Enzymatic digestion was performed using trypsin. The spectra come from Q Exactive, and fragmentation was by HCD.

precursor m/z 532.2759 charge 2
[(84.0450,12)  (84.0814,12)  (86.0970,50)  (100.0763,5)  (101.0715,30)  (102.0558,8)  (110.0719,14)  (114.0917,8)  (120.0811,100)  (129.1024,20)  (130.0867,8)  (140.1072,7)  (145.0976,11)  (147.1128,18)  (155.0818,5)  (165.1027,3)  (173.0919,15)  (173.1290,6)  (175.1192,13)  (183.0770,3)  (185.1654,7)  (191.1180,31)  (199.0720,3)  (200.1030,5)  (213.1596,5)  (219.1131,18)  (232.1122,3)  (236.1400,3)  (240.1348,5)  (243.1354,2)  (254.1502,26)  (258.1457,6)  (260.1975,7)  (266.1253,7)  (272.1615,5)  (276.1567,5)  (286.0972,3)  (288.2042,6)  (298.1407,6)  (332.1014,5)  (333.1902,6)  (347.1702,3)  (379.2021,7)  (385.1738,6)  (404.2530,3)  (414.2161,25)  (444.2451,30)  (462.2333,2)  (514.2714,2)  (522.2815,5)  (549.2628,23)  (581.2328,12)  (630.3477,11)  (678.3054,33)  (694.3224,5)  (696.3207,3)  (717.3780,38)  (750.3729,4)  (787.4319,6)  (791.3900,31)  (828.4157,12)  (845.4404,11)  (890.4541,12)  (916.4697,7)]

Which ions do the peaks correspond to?
y1+ +K 147.1128
y2+ +E 276.1567
y4+ +PA 444.2451
y6+ +VS 630.3477
y7+ +S 717.3780
y8+ +Q 845.4404
y9+ +A 916.4697
b2+ +FA 219.1131
b3+ +Q 347.1702
y1-H2O+ 129.1024
y1-NH3+ 130.0867
y2-H2O+ 258.1457
y8-NH3+ 828.4157
y8-H2O++ 414.2161
a2+ 191.1180
int(AQ) 200.1030
int(PAE) 298.1407
int(SPAE) 385.1738
Imm-E-H2O 84.0450
Imm-K-NH3 84.0814
Imm-Q 101.0715
Imm-E 102.0558
Imm-F 120.0811

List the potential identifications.
FAQSVSPAEK
Posterior probability: 0.99

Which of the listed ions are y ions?
y1, y2, y4, y6, y7, y8 and y9.

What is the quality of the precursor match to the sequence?
+2.5 ppm, based on a calculated m/z of 532.2746.

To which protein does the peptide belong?
Fascin (Fscn1, Q61553), residues 122 to 131.

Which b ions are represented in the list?
b2 and b3.